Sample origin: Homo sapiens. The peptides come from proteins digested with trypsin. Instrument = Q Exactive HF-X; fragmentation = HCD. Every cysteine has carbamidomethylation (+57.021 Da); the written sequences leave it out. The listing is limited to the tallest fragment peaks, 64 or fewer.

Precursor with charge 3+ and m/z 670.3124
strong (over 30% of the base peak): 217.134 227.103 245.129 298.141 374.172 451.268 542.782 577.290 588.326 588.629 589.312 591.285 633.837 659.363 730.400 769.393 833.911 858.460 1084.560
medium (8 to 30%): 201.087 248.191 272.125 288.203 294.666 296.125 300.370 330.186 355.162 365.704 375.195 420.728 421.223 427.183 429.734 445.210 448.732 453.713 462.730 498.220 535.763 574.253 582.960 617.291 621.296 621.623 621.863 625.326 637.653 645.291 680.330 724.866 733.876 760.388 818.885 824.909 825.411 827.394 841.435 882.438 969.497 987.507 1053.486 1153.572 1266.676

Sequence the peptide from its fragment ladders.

Neutral mass 2007.915 Da (precursor m/z 670.3124, 3+).

y series, read from the C-terminus, starting from water plus a proton (19.018):
y2 288.203: +269.185 = a gap, perhaps L/I + R
y3 451.268: +163.065 = Y
y4 588.326: +137.058 = H
y5 659.363: +71.037 = A
y6 730.400: +71.037 = A
y7 858.460: +128.060 = Q
y8 987.507: +129.047 = E
y9 1084.560: +97.053 = P
Between the last y ion and the whole peptide (MH+): 924.36 = an unresolved gap

The b ladder begins at 1.007 (a proton) and is read from the N-terminus:
b2 245.129: +244.122 = a gap, perhaps F + P, or L/I + M
b3 374.172: +129.043 = E
b4 445.210: +71.038 = A
b5 574.253: +129.043 = E
b6 645.291: +71.038 = A

Given the precursor mass, the b ion at 645.291 and the y ion at 1084.560 break bonds that are 280.08 apart: an unresolved gap

Together the steps give <244.122>EAEA<280.08>PEQAAHY<269.185>, with each open stretch written as its mass.

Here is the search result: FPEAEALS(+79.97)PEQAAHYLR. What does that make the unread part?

244.122 = FP (calculated 244.121)
280.08 = LS(+79.97) (calculated 280.082)
269.185 = LR (calculated 269.185)
Total: 2007.909 Da calculated, 2007.915 Da from the precursor.

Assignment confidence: very high
Interpreted peaks: {"internal-EA": 201.087, "a2+": 217.134, "internal-PE": 227.103, "b2+": 245.129, "internal-AEA": 272.125, "y2+": 288.203, "y4++": 294.666, "internal-PEA": 298.141, "y5++": 330.186, "internal-PEQ": 355.162, "y6++": 365.704, "b3+": 374.172, "y7-NH3++": 421.223, "internal-PEAE": 427.183, "y7++": 429.734, "b4+": 445.210, "y3+": 451.268, "internal-PEAEA": 498.220, "y9++": 542.782, "b5+": 574.253, "y10-H3PO4++": 577.290, "y4+": 588.326, "a6+": 617.291, "y11-H3PO4++": 633.837, "prec-H3PO4+++": 637.653, "b6+": 645.291, "y5+": 659.363, "y6+": 730.400, "y13-H3PO4++": 733.876, "y14-H3PO4++": 769.393, "b8-H3PO4+": 827.394, "y15-H3PO4++": 833.911, "y7-NH3+": 841.435, "y7+": 858.460, "y16-H3PO4++": 882.438, "y8-H2O+": 969.497, "y8+": 987.507, "b10-H3PO4+": 1053.486, "y9+": 1084.560, "y10-H3PO4+": 1153.572, "y11-H3PO4+": 1266.676}